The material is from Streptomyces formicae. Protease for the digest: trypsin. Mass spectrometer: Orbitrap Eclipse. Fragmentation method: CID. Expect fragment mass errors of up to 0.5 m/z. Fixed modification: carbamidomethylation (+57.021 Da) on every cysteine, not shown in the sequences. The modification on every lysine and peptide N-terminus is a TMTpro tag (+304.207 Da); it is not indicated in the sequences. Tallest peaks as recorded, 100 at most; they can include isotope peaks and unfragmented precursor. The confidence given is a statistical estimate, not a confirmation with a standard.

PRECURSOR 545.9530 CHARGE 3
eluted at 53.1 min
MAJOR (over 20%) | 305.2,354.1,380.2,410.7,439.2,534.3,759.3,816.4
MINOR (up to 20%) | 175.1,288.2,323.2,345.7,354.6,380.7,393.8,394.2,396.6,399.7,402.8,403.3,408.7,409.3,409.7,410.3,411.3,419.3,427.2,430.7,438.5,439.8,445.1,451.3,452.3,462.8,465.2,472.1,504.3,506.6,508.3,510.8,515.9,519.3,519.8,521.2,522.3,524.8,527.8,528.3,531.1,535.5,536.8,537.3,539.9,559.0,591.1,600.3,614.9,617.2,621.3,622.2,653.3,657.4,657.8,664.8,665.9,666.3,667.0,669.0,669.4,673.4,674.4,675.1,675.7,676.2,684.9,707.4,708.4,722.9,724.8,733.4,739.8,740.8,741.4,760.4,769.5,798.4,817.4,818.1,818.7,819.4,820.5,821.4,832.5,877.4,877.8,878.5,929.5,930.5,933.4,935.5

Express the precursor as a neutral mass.
1634.837 Da; that is (m/z − 1.00728) times 3.

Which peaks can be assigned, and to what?
y1 +R = 175.1, y2 +L = 288.2, y3 +D = 403.3, y4 +T = 504.3, y7 +PSA = 759.3, y7 2+ = 380.2, y8 +G = 816.4, y8 2+ = 408.7, y9 +L = 929.5, b3 +CQN = 707.4, b4 +L = 820.5, b4 2+ = 410.7, b5 +G = 877.4, b5 2+ = 439.2, b10 2+ = 675.1, precursor-H2O 3+ = 539.9, b3 isotope = 708.4, y7 isotope = 760.4, y8 isotope = 817.4, b4 isotope = 821.4

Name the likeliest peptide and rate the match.
#1 CQNLGPSATDLR - 0.99

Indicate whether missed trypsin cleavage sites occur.
Zero.

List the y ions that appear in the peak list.
y1, y2, y3, y4, y7, y8 and y9.

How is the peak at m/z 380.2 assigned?
The ion y7 2+ accounts for m/z 380.2: the last 7 residues (PSATDLR), charge 2+.